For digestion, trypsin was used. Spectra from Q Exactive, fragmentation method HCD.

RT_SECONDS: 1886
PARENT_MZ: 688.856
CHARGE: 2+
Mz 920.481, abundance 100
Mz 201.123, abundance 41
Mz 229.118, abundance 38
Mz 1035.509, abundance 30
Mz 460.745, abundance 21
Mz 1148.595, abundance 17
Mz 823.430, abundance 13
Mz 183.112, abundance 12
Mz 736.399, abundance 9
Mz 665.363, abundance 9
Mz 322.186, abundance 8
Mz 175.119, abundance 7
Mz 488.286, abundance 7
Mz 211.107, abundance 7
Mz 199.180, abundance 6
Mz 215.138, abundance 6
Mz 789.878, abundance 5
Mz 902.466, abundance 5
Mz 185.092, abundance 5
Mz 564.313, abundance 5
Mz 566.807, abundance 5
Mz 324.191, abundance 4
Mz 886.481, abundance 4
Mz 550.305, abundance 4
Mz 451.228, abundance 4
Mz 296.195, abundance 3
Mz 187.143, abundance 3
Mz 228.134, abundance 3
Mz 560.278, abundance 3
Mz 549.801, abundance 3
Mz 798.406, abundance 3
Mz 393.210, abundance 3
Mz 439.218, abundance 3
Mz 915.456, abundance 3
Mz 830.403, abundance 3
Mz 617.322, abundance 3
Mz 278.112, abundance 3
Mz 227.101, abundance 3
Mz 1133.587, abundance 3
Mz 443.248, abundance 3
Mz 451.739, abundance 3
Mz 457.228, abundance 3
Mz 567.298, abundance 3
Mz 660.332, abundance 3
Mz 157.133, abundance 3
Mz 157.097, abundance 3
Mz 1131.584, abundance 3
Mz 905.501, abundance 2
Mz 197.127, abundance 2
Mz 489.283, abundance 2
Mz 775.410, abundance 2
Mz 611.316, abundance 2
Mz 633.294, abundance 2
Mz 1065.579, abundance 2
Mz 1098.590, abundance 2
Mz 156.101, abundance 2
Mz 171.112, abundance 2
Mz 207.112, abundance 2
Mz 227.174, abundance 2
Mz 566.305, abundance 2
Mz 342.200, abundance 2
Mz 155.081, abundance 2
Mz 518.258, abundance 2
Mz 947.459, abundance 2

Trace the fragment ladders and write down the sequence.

Precursor: m/z 688.856; charge: 2+; neutral mass: 1375.697 Da.

y series from the C-terminal end, starting value H2O + H+ (19.018):
y1 175.119: +156.101 = R
y2 322.186: +147.067 = F
y3 451.228: +129.042 = E
y4 564.313: +113.085 = L/I
y5 665.363: +101.050 = T
y6 736.399: +71.036 = A
y7 823.430: +87.031 = S
y8 920.481: +97.051 = P
y9 1035.509: +115.028 = D
y10 1148.595: +113.086 = L/I
Last y -> MH+ (whole peptide): 228.11 = possibly D + L/I, or E + V, or M + P (order not shown)

The b series goes from the N-terminus, and its starting value is a proton (1.007):
b2 229.118: +228.111 = possibly D + L/I, or E + V, or M + P (order not shown)
b3 342.200: +113.082 = L/I
b4 457.228: +115.028 = D

Reading, N- to C-terminus: {228.111}LDPSATLEFR (unresolved stretches are given as masses). Read L as L or I.

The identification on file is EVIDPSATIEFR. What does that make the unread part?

EV accounts for the 228.111 gap (calc. 228.111).
Its calculated mass is 1375.698 Da, and the precursor gives 1375.697.

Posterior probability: 99%
Peak assignments: 920.481 (y8) | 201.123 (a2) | 229.118 (b2) | 1035.509 (y9) | 460.745 (y8++) | 1148.595 (y10) | 823.430 (y7) | 736.399 (y6) | 665.363 (y5) | 322.186 (y2) | 175.119 (y1) | 211.107 (b2-H2O) | 215.138 (int. TI) | 902.466 (y8-H2O) | 185.092 (int. PS) | 564.313 (y4) | 324.191 (b3-H2O) | 451.228 (y3) | 187.143 (int. TI-CO) | 439.218 (b4-H2O) | 451.739 (y8-H2O++) | 457.228 (b4) | 157.097 (int. PS-CO) | 197.127 (int. TI-H2O) | 342.200 (b3) | 518.258 (y9++)